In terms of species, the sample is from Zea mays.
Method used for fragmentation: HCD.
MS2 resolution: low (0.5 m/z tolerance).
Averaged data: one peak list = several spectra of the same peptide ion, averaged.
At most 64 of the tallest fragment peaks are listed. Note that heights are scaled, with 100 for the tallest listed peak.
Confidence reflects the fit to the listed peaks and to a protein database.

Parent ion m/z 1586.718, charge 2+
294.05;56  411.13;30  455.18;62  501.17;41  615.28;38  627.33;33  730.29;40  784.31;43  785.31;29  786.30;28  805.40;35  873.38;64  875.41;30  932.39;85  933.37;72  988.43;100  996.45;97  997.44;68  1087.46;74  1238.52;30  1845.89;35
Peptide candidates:
1. EVEDSELADVAAVSAGNNYEIGNM[+15.9949]IAEAM[+15.9949]K (confidence 0.60)
Peaks accounted for: y2 at 294.05 | b4-H2O at 455.18 | b7-H2O at 784.31 | b8 at 873.38 | b9 at 988.43 | y9 at 996.45 | y9+i at 997.44 | b10 at 1087.46 | y11 at 1238.52